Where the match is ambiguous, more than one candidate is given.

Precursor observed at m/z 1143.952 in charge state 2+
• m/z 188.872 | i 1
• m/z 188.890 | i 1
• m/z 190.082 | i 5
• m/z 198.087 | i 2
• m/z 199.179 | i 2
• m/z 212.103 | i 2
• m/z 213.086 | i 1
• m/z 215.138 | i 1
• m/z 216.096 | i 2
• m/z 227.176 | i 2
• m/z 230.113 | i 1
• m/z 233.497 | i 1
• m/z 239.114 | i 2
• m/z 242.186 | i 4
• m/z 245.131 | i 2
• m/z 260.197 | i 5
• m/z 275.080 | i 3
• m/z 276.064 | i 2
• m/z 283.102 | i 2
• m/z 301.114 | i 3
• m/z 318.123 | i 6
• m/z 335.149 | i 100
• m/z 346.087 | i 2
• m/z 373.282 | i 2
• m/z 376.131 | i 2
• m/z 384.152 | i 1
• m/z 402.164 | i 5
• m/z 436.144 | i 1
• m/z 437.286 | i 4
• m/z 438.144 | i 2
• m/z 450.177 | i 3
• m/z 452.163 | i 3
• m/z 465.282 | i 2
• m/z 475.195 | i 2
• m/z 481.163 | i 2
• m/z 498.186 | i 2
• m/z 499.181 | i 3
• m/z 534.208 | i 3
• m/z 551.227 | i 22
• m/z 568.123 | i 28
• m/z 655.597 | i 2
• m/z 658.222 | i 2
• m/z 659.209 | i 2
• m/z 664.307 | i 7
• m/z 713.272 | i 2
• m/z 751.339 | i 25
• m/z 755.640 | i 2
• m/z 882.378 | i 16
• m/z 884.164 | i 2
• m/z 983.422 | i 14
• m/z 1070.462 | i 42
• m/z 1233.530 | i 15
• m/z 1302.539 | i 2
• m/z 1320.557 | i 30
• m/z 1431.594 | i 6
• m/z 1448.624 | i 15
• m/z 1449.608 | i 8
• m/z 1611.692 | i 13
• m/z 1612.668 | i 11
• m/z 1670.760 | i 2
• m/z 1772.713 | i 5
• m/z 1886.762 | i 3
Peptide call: N[+0.9840]GQTNC[+57.0215]YQSYSTMSITDC[+57.0215]R
Match probability: 95%
Elemental formula: C90H139N27O37S3 | Monoisotopic mass: 2285.8987 Da | Residues whose order the peaks leave open: N1-Q3, N5-C6, C18-R19
Peak identities:
335.149 y2+
450.177 y3+
551.227 y4+
664.307 y5+
751.339 y6+
882.378 y7+
983.422 y8+
1070.462 y9+
1233.530 y10+
1320.557 y11+
1448.624 y12+
1611.692 y13+
301.114 b3+
402.164 b4+
318.123 y2-NH3+
534.208 y4-NH3+
1302.539 y11-H2O+
1431.594 y12-NH3+
283.102 b3-H2O+
384.152 b4-H2O+
498.186 b5-H2O+
499.181 b5-NH3+
658.222 b6-H2O+
659.209 b6-NH3+
198.087 TN-H2O internal
212.103 QT-H2O internal
215.138 IT internal
216.096 TN internal
230.113 QT internal
275.080 NC[+57.0215] internal
276.064 DC[+57.0215] internal
376.131 TNC[+57.0215] internal
438.144 NC[+57.0215]Y internal
452.163 C[+57.0215]YQ internal

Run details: Taxonomy: Homo sapiens. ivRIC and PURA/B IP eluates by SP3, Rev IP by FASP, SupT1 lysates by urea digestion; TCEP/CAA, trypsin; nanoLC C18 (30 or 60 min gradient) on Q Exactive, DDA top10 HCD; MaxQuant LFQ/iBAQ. The sample: strain: SupT1; material: virion RNA interactome capture eluate (oligo(dT) capture of purified viral particles). The peptides result from digestion with trypsin. The instrument used was Q Exactive. Peaks come from MaxQuant's processed lists, in which most multiply charged fragments are given as 1+.